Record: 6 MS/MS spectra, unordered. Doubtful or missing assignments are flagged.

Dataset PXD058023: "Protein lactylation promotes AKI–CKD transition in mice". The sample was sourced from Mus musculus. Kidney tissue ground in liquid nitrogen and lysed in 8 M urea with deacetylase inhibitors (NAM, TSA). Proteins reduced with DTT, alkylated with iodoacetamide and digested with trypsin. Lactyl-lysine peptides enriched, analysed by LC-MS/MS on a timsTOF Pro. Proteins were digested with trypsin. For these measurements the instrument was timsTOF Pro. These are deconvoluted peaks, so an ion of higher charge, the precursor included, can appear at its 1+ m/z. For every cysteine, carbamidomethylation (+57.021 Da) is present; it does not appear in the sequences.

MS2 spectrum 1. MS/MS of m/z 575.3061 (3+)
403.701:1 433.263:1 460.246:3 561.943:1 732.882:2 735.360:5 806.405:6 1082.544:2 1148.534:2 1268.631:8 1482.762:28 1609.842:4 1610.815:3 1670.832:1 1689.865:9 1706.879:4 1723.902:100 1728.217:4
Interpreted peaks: 403.701: y(7)++ | 460.246: y(8)++ | 732.882: y(11)-H2O++ | 735.360: y(6) | 806.405: y(7) | 1082.544: y(9) | 1268.631: y(10) | 1482.762: y(11) | 1610.815: y(12) | 1723.902: parent
Match: LQK(+86.04)WYLATSDKER (90%)
Protein: AP-1 complex subunit sigma-1A (Ap1s1, P61967)

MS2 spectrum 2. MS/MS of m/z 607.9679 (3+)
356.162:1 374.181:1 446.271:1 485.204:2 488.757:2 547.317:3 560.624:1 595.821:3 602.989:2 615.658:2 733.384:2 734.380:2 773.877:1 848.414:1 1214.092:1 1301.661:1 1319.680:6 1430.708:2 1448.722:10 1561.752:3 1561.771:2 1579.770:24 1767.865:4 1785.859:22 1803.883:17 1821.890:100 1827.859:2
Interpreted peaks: 356.162: b(3)-H2O | 374.181: b(3) | 446.271: y(4) | 485.204: b(4)-H2O | 488.757: y(9)++ | 547.317: y(5) | 595.821: y(10)++ | 733.384: y(7) | 848.414: y(8) | 1301.661: y(11)-H2O | 1319.680: y(11) | 1430.708: y(12)-H2O | 1448.722: y(12) | 1561.752: y(13)-H2O | 1579.770: y(13) | 1821.890: parent
Match: ELMEEK(+86.04)KDEGTGTLR (85%); alternatively ELMEEKK(+86.04)DEGTGTLR (5%)
Protein: Talin-1 (Tln1, P26039)

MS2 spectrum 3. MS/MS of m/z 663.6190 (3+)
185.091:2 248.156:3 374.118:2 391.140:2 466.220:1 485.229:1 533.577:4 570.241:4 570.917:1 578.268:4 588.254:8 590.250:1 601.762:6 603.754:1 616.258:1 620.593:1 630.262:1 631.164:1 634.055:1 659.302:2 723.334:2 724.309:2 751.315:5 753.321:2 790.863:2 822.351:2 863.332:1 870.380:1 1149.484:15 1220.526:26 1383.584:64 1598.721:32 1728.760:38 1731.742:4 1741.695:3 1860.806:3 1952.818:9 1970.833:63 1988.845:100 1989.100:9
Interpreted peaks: 374.118: b(3)-H2O | 588.254: b(4)-H2O | 601.762: y(11)-H2O++ | 723.334: y(6) | 751.315: b(5)-H2O | 822.351: b(6)-H2O | 1149.484: y(10) | 1220.526: y(11) | 1383.584: y(12) | 1728.760: y(14) | 1741.695: b(14) | 1988.845: parent
Match: EMMK(+86.04)YASDSHTCVDTK (40%)

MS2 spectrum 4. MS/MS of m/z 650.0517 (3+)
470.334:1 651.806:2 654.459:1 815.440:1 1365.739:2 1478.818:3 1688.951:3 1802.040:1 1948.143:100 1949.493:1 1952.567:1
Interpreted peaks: 470.334: y(4) | 654.459: y(6) | 815.440: b(7) | 1365.739: b(11) | 1478.818: b(12) | 1688.951: b(14) | 1802.040: b(15) | 1948.143: parent
Match: YTRPTPVQK(+86.04)HAIPIIK (35%)

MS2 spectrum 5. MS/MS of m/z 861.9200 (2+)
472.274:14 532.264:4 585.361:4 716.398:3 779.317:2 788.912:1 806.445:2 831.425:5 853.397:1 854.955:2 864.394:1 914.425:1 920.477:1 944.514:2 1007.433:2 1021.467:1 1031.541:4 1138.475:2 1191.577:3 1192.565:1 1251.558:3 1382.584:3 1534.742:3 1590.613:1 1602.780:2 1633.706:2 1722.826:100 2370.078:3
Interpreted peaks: 472.274: y(4) | 532.264: b(4) | 585.361: y(5) | 716.398: y(6) | 779.317: b(6) | 831.425: y(7) | 853.397: parent-NH3++ | 944.514: y(8) | 1007.433: b(8) | 1031.541: y(9) | 1138.475: b(9) | 1191.577: y(10) | 1251.558: b(10) | 1534.742: y(12) | 1722.826: parent
Match: TSEK(+86.04)CSLDMIPDLK (90%)
Protein: Myoferlin (Myof, Q69ZN7)

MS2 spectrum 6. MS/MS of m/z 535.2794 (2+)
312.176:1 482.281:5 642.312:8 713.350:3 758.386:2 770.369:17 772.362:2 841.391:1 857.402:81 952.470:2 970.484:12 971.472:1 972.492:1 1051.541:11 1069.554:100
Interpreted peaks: 312.176: y(2) | 482.281: y(4) | 642.312: y(5) | 713.350: y(6) | 758.386: b(8) | 770.369: y(7) | 857.402: y(8) | 952.470: y(9)-H2O | 970.484: y(9) | 1069.554: parent
Match: VLSGACGLHR (99%)
Protein: Acyl-coenzyme A synthetase ACSM2, mitochondrial (Acsm2, Q8K0L3); Termini: one end was not made by the enzyme